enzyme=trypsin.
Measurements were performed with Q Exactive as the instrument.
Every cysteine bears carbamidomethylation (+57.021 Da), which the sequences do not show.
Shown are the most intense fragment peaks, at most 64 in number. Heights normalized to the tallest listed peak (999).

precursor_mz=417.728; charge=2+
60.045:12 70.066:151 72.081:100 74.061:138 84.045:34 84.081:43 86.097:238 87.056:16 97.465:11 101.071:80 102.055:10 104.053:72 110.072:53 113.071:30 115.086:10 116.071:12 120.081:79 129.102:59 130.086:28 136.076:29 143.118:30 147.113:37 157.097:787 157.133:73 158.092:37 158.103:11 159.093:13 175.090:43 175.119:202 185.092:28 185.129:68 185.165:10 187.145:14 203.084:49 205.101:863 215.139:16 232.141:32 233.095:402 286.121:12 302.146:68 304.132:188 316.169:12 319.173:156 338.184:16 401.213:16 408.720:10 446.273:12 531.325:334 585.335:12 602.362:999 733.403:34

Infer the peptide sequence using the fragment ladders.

Neutral precursor mass: 833.441 Da, from m/z 417.728 at charge 2+.

y ladder, starting at 19.018 for water plus a proton, read from the C-terminus:
y1 175.119: +156.101 = R
y2 232.141: +57.022 = G
y3 319.173: +87.032 = S
y5 531.325: +212.152 = perhaps L/I + V (order unknown)
y6 602.362: +71.037 = A
y7 733.403: +131.041 = M
From the final y ion to the full peptide (MH+): 101.05 = T

b series from the N-terminal end, starting value H+ (1.007):
b2 233.095: +232.088 = perhaps M + T (order unknown)
b3 304.132: +71.037 = A

So far the sequence reads TMA{212.152}SGR, with masses in place of the unread parts.

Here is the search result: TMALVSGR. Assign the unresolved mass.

- LV: calculated 212.152, observed 212.152
The whole peptide comes to 833.443 Da, against 833.441 measured.

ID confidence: 99%
What each peak is:
y1 175.119
y2 232.141
y3 319.173
y5 531.325
y6 602.362
y7 733.403
b2 233.095
b3 304.132
y1-NH3 158.092
y3-NH3 302.146
y4-NH3 401.213
y6-NH3 585.335
b3-H2O 286.121
a1 74.061
a2 205.101
precursor-H2O++ 408.720
int. AL-CO 157.133
int. MA-CO 175.090
int. AL 185.129
int. MA 203.084
int. MAL 316.169
S immonium 60.045
V immonium 72.081
L/I immonium 86.097
M immonium 104.053